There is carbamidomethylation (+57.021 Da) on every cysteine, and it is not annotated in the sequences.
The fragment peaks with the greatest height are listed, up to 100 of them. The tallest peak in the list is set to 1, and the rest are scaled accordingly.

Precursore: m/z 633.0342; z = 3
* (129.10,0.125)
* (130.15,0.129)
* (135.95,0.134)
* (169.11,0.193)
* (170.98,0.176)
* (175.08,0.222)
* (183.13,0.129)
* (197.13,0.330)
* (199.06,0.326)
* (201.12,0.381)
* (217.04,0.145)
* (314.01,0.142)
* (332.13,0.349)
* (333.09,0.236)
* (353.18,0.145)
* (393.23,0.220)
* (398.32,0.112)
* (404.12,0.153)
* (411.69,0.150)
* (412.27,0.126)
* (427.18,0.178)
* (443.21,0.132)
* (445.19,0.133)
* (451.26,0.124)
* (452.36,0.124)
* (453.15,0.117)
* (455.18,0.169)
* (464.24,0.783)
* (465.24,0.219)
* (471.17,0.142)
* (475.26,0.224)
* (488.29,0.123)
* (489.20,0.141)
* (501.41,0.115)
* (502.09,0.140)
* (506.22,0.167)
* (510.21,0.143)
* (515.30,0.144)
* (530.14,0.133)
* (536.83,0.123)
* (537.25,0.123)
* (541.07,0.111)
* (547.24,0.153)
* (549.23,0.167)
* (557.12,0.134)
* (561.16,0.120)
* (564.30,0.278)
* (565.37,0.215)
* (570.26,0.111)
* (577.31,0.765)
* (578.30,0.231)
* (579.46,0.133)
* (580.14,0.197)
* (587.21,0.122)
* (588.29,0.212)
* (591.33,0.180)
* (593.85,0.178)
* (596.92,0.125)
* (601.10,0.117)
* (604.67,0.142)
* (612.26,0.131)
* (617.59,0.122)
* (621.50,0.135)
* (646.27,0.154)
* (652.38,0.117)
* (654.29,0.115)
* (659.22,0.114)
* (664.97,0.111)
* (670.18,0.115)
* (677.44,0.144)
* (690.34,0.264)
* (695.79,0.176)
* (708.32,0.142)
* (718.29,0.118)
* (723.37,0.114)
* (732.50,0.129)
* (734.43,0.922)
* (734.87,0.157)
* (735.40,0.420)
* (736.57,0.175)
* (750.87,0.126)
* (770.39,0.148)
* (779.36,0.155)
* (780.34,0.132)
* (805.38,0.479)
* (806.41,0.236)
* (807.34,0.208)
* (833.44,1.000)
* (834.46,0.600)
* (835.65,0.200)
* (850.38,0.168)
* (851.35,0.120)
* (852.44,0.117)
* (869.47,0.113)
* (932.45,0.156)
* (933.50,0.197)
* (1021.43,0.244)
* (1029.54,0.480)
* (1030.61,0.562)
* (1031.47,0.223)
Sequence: QQKPTSPTPVVGILLYR
Estimated confidence: high
Next best: none
PTMs: none
Calculated mass: 1896.0833 Da
Bonds covered: 8 of 16
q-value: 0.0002
Protein: magnesium chelatase (Tery_0866, Q117Q2)
Measured neutral mass: 1896.081 Da
Order not shown by the fragments: Q1-P4, T5-T8, P9-V10, L15-Y16
Peak identities: y1 = 175.08 | y3 = 451.26 | y4 = 564.30 | y5 = 677.44 | y6 = 734.43 | y7 = 833.44 | y9 = 1029.54 | y9^2 = 515.30 | y13^2 = 708.32 | y4-17 = 547.24 | b4-18 = 464.24 | imm(Y) = 135.95 | y7+i = 834.46

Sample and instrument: Organism of origin: Trichodesmium erythraeum IMS101. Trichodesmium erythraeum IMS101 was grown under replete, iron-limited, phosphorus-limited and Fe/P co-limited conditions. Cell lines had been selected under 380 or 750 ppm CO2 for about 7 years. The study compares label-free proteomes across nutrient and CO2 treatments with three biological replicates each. The digestion used trypsin. Instrument of acquisition: Orbitrap Fusion. Expect fragment mass errors of up to 0.5 m/z.